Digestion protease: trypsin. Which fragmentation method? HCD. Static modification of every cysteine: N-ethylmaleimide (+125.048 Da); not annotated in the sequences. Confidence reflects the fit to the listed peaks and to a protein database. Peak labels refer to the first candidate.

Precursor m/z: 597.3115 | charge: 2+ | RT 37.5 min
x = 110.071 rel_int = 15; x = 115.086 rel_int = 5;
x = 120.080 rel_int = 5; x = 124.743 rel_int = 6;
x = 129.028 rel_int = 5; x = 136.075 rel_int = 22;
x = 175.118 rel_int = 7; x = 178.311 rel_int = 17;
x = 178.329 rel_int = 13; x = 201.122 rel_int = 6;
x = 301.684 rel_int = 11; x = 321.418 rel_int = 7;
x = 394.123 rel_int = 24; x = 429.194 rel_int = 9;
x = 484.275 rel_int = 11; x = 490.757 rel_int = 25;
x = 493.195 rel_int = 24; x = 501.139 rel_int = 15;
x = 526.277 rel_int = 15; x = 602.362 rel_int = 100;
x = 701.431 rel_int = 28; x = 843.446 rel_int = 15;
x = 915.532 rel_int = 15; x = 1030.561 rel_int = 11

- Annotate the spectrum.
  y1 (175.118); y5 (602.362); y5^2+ (301.684); y6 (701.431); y8 (915.532); y9 (1030.561); b3 (394.123); b4 (493.195); Y immonium (136.075)

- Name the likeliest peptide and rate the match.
  YDDVVPKTTR
Estimated confidence: 99%

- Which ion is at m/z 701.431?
  m/z 701.431 is assigned as y6, that is, the last 6 residues (VPKTTR), charge 1+.

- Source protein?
  Peptidyl-prolyl cis-trans isomerase (Rt10032_c02g0744, A0A511K8Q7, Rhodotorula toruloides), residues 37 to 46 (shared; other genes: 2).

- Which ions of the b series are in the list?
  b3 and b4.

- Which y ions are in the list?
  y1, y5, y6, y8 and y9.